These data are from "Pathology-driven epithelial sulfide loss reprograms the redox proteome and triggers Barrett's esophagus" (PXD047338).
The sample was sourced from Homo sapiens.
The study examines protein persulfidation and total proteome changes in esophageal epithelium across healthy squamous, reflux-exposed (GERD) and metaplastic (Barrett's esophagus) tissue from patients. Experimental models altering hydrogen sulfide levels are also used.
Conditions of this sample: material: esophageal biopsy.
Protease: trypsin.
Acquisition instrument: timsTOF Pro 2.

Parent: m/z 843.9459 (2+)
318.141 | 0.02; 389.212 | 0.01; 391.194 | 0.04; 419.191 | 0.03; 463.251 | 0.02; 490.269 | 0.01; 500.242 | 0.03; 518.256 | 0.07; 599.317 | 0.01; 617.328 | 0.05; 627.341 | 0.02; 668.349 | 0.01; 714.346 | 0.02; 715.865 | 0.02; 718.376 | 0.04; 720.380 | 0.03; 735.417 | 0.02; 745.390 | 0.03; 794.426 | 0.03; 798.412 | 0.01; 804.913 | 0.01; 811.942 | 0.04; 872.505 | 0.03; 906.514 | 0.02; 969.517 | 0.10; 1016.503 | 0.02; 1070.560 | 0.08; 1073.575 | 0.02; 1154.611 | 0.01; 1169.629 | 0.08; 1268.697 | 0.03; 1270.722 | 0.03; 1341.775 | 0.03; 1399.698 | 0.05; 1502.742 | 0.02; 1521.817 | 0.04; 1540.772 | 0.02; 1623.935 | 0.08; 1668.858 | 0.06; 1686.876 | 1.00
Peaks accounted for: {"969.517": "y8", "1070.560": "y9", "1169.629": "y10", "1268.697": "y11", "419.191": "b4", "518.256": "b5", "617.328": "b6", "718.376": "b7", "714.346": "b13 2+", "1540.772": "b14", "500.242": "b5-H2O", "599.317": "b6-H2O", "391.194": "a4", "811.942": "prec-CH4SO 2+", "1686.876": "prec", "318.141": "int(PGY)", "463.251": "int(YVVT)"}
Match: TPGYVVTPHTM(+15.99)NLLK
Confidence in the match: 99%
Molecular formula: C76H123N19O22S; Calculated monoisotopic mass: 1685.8811 Da; Mass error: -2.3 ppm; Intensity explained: 73%; Cleavages seen: 6 of 14; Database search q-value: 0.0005; Species: Homo sapiens; Neutral mass: 1685.877 Da